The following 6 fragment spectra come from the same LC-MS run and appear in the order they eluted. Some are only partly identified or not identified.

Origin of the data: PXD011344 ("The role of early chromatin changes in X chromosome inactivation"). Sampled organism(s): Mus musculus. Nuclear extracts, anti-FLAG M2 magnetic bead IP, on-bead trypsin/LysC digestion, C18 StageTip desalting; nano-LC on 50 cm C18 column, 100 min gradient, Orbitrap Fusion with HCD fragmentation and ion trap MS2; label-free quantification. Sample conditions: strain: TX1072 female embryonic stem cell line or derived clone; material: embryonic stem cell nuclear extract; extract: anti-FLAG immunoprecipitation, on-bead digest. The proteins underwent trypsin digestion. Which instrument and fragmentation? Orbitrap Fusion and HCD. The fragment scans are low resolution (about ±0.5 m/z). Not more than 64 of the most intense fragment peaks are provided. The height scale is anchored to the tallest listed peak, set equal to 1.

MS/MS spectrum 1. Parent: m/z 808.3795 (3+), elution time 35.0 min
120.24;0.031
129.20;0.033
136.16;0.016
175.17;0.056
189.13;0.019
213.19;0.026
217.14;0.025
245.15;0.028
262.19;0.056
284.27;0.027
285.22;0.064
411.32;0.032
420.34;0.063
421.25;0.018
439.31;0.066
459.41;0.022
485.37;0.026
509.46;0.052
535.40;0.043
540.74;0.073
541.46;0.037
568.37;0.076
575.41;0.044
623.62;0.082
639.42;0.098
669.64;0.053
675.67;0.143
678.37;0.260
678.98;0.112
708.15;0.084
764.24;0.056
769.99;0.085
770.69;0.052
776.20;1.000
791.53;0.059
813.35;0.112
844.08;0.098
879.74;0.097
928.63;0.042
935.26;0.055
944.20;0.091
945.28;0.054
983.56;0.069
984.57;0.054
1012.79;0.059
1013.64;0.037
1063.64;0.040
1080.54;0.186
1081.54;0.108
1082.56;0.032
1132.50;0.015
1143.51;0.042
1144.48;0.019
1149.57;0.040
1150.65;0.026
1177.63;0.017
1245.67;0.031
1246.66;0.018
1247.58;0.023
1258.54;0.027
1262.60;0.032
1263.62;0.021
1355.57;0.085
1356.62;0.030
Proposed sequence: STLHEAPKAQLS(ph)PGLYDDSSAR [secure, 98%]
PTMs: phosphorylation on S12
Monoisotopic mass: 2422.1166 Da
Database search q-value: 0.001
Organism: Mus musculus
Annotated peaks: 776.20: parent-H3PO4+++, 1080.54: y10+, 675.67: y19-H3PO4+++, 813.35: y7+, 1081.54: y10+ M+1, 844.08: y16-H3PO4++, 639.42: b6+, 879.74: y17-H3PO4++, 944.20: y18-H3PO4++, 708.15: y19+++, 623.62: b12-H3PO4++, 568.37: b5+, 983.56: y9+, 439.31: b4+, 420.34: y4+, 1012.79: y19-H3PO4++, 175.17: y1+, 984.57: y9+ M+1, 575.41: y11-H3PO4++, 535.40: y5+, 928.63: y17++, 1149.57: y11-H3PO4+, 1063.64: b10+, 1262.60: y12-H3PO4+, 411.32: a4+, 1245.67: b12-H3PO4+, 284.27: b3-H2O+, 1150.65: y11-H3PO4+ M+1, 1247.58: y11+, 1263.62: y12-H3PO4+ M+1, 189.13: b2+, 421.25: y4+ M+1, 1246.66: b12-H3PO4+ M+1, 136.16: immonium Y

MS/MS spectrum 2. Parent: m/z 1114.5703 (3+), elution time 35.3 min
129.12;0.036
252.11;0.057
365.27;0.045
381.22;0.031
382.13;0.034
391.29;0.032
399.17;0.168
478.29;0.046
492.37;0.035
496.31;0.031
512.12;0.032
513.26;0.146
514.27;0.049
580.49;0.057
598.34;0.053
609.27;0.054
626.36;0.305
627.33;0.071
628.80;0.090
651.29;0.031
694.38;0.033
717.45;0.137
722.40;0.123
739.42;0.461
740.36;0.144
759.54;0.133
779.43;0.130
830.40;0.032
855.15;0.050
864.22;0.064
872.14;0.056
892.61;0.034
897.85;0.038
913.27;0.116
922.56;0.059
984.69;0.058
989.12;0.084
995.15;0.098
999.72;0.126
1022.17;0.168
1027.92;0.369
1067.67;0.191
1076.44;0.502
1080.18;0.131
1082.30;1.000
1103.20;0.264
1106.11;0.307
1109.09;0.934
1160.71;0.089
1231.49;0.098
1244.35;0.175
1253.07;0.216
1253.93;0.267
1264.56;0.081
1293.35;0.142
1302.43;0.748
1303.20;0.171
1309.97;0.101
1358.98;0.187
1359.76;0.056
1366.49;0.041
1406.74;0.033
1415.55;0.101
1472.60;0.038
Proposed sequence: FNHNLLPSETVHKPELSSKTPTS(ph)PKTLMK [favoured, 65%] / FNHNLLPSETVHKPELSS(ph)KTPTSPKTLMK [outside chance, 10%] / FNHNLLPSETVHKPELS(ph)SKTPTSPKTLMK [outside chance, 10%]
These differ only in where the modification sits.
Organism: Mus musculus
Annotated peaks (best match): 1082.30: parent-H3PO4+++, 1302.43: y23++, 739.42: b6+, 1027.92: y27+++, 626.36: b5+, 1253.93: y22++, 1358.98: y24++, 399.17: b3+, 513.26: b4+, 740.36: b6+ M+1, 1293.35: y23-H2O++, 717.45: y6+, 759.54: b13++, 1080.18: b19++, 722.40: b6-NH3+, 913.27: y16++, 1309.97: y24-H3PO4++, 1415.55: y25++, 1264.56: b23-H3PO4++, 627.33: b5+ M+1, 598.34: a5+, 514.27: b4+ M+1, 1366.49: y25-H3PO4++, 129.12: y1-H2O+, 492.37: y4+, 382.13: b3-NH3+, 694.38: y13-H3PO4++, 391.29: y3+, 381.22: b3-H2O+, 496.31: b4-NH3+

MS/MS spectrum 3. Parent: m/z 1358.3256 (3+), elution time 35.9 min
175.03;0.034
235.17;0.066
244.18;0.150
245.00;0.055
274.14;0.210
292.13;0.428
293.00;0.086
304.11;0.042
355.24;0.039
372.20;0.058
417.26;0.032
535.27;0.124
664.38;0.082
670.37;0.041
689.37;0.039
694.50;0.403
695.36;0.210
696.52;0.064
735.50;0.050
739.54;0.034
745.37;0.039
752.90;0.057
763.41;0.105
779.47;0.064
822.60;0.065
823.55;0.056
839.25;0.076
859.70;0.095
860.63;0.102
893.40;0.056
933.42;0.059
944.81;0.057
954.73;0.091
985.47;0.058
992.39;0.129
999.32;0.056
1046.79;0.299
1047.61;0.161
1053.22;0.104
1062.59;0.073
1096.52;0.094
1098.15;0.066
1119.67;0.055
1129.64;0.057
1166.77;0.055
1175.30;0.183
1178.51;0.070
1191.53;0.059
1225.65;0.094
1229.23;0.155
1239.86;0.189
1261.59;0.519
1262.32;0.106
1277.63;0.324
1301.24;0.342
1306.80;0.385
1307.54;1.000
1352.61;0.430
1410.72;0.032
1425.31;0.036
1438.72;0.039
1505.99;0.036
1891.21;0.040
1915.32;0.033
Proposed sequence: GPHPSSTVGLEEDSGKESSSPVALKGQGQGFQASAEYQPK picked at isotope +1 [favoured, 80%] / GPHPSSTVGLEEDSGKESSSPVALKGQ(deam)GQGFQASAEYQPK [outside chance, 5%]
Deamidation and a 13C precursor both add about 1 Da.
Organism: Mus musculus
Annotated peaks (best match): 292.13: b3+, 1306.80: y38+++ or b13+, 274.14: b3-H2O+, 1175.30: b24++, 244.18: y2+, 535.27: y4+, 763.41: b8+, 1225.65: y11+, 1096.52: y21++, 954.73: y18++, 664.38: y5+, 1062.59: b11+, 822.60: y7+, 1191.53: b12+, 933.42: b10+, 372.20: y3+, 893.40: y8+, 1891.21: y37++, 745.37: b8-H2O+, 355.24: y3-NH3+, 1505.99: y29++, 1410.72: y13+

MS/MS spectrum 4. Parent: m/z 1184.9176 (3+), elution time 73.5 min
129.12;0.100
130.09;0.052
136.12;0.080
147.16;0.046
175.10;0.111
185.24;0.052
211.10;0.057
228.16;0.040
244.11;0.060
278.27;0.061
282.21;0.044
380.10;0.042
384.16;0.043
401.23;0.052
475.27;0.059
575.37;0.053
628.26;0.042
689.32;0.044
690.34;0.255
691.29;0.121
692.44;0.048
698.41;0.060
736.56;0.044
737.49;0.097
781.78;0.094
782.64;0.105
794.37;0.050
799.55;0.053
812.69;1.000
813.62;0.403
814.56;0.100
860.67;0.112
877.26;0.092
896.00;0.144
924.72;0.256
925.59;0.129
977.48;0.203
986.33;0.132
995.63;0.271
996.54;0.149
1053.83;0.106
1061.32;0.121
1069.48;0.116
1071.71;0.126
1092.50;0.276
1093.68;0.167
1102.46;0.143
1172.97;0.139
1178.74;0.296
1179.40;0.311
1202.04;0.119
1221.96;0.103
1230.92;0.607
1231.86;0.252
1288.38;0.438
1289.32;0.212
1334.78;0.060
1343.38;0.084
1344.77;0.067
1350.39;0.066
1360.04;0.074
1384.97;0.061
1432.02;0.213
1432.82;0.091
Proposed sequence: ARAFEDTADDAGELIEERPPFPAATAPLAQPER picked at isotope +1 [outside chance, 30%] / ARAFEDTADDAGELIEERPPFPAATAPLAQ(deam)PER [outside chance, 5%]
Annotated peaks (best match): 1230.92: y23++, 1288.38: y24++, 1178.74: parent-H2O+++, 1092.50: b10+ or b20++, 995.63: b18++, 924.72: y17++, 690.34: b6+, 1432.02: y27++, 977.48: b9+, 1102.46: y20++, 691.29: b6+ M+1, 175.10: y1+, 1053.83: y10+, 1221.96: y23-H2O++ or y12+, 211.10: b2-NH3+, 575.37: b5+, 401.23: y3+, 282.21: b3-NH3+, 384.16: y3-NH3+, 228.16: b2+

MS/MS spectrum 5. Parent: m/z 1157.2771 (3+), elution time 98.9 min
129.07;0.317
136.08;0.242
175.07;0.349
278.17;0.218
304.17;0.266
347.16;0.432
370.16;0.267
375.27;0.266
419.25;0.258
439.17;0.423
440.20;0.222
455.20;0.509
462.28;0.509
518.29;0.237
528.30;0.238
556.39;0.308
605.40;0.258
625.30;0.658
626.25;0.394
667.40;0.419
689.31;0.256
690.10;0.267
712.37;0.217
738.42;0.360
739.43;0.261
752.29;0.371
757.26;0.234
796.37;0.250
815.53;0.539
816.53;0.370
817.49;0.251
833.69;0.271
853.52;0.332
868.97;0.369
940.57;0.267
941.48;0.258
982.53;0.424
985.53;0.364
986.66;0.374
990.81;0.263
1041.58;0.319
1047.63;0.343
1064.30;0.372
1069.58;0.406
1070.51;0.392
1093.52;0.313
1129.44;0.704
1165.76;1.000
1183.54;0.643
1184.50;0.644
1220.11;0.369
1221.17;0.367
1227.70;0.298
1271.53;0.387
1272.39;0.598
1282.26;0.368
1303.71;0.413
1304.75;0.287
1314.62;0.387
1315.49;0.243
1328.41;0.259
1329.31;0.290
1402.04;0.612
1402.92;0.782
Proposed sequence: AKGPVTIPYPLFQ(deam)SHVEDLYVEGLPEGIPFR [favoured, 80%]
Annotated peaks: 1129.44: b20++, 1402.04: y24++, 1272.39: y22++, 815.53: y7+, 667.40: b7+, 1271.53: b23++, 868.97: b16++, 985.53: y9+, 175.07: y1+, 1047.63: b19++, 129.07: b3++, 1093.52: y19++, 304.17: y2-H2O+, 990.81: b18++, 1328.41: b24++, 419.25: y3+, 689.31: y12++, 136.08: immonium Y, 278.17: b6++

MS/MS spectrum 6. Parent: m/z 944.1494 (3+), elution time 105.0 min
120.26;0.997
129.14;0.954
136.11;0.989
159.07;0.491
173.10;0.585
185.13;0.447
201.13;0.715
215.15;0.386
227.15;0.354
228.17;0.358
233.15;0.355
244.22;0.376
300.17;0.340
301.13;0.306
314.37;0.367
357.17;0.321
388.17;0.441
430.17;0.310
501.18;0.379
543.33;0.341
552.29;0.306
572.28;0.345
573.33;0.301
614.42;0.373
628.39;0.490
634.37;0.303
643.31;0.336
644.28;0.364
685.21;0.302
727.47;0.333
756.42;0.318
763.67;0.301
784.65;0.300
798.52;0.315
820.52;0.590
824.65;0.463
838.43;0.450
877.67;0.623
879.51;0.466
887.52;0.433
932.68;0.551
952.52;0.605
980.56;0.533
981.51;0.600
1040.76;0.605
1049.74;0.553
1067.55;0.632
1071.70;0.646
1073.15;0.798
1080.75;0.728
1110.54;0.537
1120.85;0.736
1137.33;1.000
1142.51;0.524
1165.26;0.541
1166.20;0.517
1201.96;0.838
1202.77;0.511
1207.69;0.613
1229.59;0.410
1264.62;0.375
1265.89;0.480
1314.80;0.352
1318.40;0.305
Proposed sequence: SIVQELQQWAHEFADVKADQFIAR picked at isotope +1 [favoured, 80%]
Annotated peaks: 1137.33: y19++, 120.26: immonium F, 1201.96: y20++, 1080.75: y18++, 201.13: b2+, 952.52: y16++, 820.52: y7+, 173.10: a2+, 159.07: immonium W, 1265.89: y21++, 228.17: y2-H2O+, 300.17: b3+, 798.52: b7+, 634.37: y5+